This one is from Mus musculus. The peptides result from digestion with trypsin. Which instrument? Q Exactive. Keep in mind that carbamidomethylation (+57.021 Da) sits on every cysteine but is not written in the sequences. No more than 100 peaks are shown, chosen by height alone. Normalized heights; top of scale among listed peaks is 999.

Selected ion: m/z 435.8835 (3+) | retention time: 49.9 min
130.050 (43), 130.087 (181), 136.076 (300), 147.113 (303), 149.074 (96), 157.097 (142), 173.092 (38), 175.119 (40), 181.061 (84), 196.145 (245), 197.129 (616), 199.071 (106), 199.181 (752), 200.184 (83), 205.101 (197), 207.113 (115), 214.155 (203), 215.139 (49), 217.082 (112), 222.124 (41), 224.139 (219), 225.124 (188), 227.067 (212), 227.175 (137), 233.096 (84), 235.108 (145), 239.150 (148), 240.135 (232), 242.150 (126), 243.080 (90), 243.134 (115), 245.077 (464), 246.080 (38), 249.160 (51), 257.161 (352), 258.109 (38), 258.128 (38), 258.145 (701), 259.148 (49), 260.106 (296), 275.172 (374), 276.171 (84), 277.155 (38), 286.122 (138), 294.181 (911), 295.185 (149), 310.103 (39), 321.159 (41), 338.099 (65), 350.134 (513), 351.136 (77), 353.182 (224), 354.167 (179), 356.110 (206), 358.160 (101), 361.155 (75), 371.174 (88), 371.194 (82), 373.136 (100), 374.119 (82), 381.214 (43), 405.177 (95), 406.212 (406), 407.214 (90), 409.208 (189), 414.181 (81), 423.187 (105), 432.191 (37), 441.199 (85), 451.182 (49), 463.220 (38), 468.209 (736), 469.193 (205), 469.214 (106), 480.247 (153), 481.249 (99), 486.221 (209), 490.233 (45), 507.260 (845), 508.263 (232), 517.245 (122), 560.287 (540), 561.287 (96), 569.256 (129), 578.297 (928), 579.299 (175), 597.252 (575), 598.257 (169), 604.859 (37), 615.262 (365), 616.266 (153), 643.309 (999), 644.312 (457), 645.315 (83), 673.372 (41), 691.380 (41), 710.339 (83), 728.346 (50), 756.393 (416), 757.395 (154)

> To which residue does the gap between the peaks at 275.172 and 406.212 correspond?
The residue mass of methionine (M) is 131.040, which matches the gap of 131.040.

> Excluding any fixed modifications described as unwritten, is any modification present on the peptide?
No modification to report.

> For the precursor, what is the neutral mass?
1304.629 Da = 3 × (m/z − 1.00728).

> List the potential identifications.
QLEDELATMQK
ID confidence: high

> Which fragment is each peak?
y5: 578.297
y4: 507.260
b4-H2O: 468.209
y2-NH3: 258.145
b5-H2O: 597.252
y5-H2O: 560.287
internal ED: 245.077
y3: 406.212
y2: 275.172
b5: 615.262
y2-H2O: 257.161
y1: 147.113
internal MQ: 260.106
y4 isotope: 508.263
b3-H2O: 353.182
b2-H2O: 224.139
internal ED-H2O: 227.067
b4: 486.221
internal EDE-H2O: 356.110
b4-NH3: 469.193
a2: 214.155
internal TM-CO: 205.101
b2-NH3: 225.124
y1-NH3: 130.087
b3-NH3: 354.167
y5 isotope: 579.299
b5-H2O isotope: 598.257
b5 isotope: 616.266
b2: 242.150
internal LE: 243.134
internal ED-CO: 217.082
b4-H2O isotope: 469.214
internal LED: 358.160
y5-H2O isotope: 561.287
y3 isotope: 407.214
internal TM: 233.096
b6-H2O: 710.339
b3: 371.194
internal EDE: 374.119
internal TMQ: 361.155
b6: 728.346
y2-NH3 isotope: 259.148
internal LE-CO: 215.139
y4-NH3: 490.233
y6: 691.380
y6-H2O: 673.372
internal ED isotope: 246.080
internal AT: 173.092
internal ATMQ: 432.191
Likely also present: ILYADFK (2+), giving b2 227.175, y2 294.181, y3 409.208, y4 480.247, y5 643.309, y6 756.393